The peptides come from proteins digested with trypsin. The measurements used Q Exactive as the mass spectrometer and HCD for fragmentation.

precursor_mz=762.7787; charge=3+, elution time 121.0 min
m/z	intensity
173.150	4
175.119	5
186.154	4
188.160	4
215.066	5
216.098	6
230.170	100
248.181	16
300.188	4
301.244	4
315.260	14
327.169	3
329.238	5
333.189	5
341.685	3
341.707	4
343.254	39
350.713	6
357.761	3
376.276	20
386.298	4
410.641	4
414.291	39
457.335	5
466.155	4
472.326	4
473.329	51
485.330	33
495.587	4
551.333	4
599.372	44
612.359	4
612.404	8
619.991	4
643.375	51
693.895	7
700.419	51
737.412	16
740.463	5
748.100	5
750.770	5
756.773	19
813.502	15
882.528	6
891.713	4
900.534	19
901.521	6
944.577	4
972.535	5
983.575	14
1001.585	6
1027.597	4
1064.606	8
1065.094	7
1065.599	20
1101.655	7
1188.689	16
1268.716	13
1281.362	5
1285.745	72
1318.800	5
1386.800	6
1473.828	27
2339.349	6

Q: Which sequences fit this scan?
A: (tmt)-LAANTLSTPSGSSLQRPK(tmt)
P(correct): 99%
Other possibilities: none close

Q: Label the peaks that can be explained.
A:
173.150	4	unassigned
175.119	5	unassigned
186.154	4	unassigned
188.160	4	unassigned
215.066	5	unassigned
216.098	6	NT internal
230.170	100	tag ion
248.181	16	unassigned
300.188	4	unassigned
301.244	4	unassigned
315.260	14	a1
327.169	3	unassigned
329.238	5	unassigned
333.189	5	unassigned
341.685	3	unassigned
341.707	4	unassigned
343.254	39	b1
350.713	6	unassigned
357.761	3	unassigned
376.276	20	y1
386.298	4	a2
410.641	4	unassigned
414.291	39	b2
457.335	5	a3
466.155	4	unassigned
472.326	4	unassigned
473.329	51	y2
485.330	33	b3
495.587	4	unassigned
551.333	4	y8²⁺
599.372	44	b4
612.359	4	unassigned
612.404	8	y3-NH3
619.991	4	unassigned
643.375	51	y10²⁺
693.895	7	y11²⁺
700.419	51	b5
737.412	16	y12²⁺
740.463	5	y4-NH3
748.100	5	unassigned
750.770	5	unassigned
756.773	19	parent-H2O³⁺
813.502	15	b6
882.528	6	b7-H2O
891.713	4	unassigned
900.534	19	b7
901.521	6	unassigned
944.577	4	unassigned
972.535	5	y17²⁺
983.575	14	b8-H2O
1001.585	6	b8
1027.597	4	y7-NH3
1064.606	8	unassigned
1065.094	7	unassigned
1065.599	20	unassigned
1101.655	7	y8
1188.689	16	y9
1268.716	13	y10-NH3
1281.362	5	unassigned
1285.745	72	y10
1318.800	5	unassigned
1386.800	6	y11
1473.828	27	y12
2339.349	6	unassigned